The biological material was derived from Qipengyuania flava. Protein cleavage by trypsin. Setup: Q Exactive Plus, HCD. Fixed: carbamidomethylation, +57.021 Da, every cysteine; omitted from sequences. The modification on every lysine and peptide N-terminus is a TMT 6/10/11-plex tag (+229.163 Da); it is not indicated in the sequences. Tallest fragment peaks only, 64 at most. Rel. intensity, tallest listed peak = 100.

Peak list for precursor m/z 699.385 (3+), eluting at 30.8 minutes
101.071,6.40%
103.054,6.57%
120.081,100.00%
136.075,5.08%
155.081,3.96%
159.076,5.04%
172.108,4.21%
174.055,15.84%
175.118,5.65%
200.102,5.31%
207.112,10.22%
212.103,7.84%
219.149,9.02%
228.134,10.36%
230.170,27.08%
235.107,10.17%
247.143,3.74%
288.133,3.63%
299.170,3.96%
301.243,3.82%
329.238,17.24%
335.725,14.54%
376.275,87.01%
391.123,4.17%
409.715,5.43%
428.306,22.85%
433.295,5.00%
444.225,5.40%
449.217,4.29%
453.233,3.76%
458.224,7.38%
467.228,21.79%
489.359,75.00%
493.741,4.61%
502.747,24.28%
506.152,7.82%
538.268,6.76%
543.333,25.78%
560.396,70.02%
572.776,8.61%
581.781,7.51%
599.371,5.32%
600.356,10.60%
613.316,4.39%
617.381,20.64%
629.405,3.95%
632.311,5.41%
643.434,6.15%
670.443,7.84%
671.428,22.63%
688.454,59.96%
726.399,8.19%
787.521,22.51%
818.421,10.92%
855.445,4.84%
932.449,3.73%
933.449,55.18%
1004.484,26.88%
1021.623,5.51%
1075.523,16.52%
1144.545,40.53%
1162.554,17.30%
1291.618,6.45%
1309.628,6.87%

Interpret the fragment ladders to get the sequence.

The precursor ion (m/z 699.385, charge 3+) has a neutral mass of 2095.133 Da.

y series from the C-terminal end, starting value H2O + H+ (19.018):
y1 376.275: +357.257 = K(+229.16)
y2 489.359: +113.084 = L/I
y3 560.396: +71.037 = A
y4 688.454: +128.058 = Q
y5 787.521: +99.067 = V
y7 1021.623: +234.102 = a gap that fits A + Y, or F + S, or H + P (order open)
From the final y ion to the whole peptide (MH+): 1074.52 = a gap that this step does not resolve

b ions: N-terminus first, starting mass one proton (1.007):
b1 329.238: +328.231 = V with the terminal +229.16
b2 428.306: +99.068 = V
b3 543.333: +115.027 = D
b4 600.356: +57.023 = G
b? 818.421: +218.065 = a gap that fits A + M(+15.99), or M + S (order open)
b? 933.449: +115.028 = D
b? 1004.484: +71.035 = A
b? 1075.523: +71.039 = A
b? 1162.554: +87.031 = S
b? 1309.628: +147.074 = F

The steps fix VVDG{218.065}DAASFVQALK, where a mass stands for residues that they leave open. Mass does not tell L from I, so L stands for either.

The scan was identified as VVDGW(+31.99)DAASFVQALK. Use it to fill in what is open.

W(+31.99) weighs 218.069, for the gap of 218.065.
The whole peptide comes to 2095.136 Da, against 2095.133 measured.

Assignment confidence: fairly high
Peaks accounted for: 101.07 [Imm-Q], 120.08 [Imm-F], 159.08 [int AS], 172.11 [int QA-CO], 200.10 [int QA], 207.11 [int SF-CO], 219.15 [int FV-CO], 228.13 [int VQ], 230.17 [cleaved tag], 235.11 [int SF], 247.14 [int FV], 299.17 [int VQA], 301.24 [a1], 329.24 [b1], 376.28 [y1], 391.12 [int DGW(+31.99)], 428.31 [b2], 489.36 [y2], 506.15 [int DGW(+31.99)D], 543.33 [b3], 560.40 [y3], 600.36 [b4], 670.44 [y4-H2O], 671.43 [y4-NH3], 688.45 [y4], 787.52 [y5], 818.42 [b5], 933.45 [b6], 1004.48 [b7], 1021.62 [y7], 1075.52 [b8], 1144.55 [b9-H2O], 1162.55 [b9], 1291.62 [b10-H2O], 1309.63 [b10]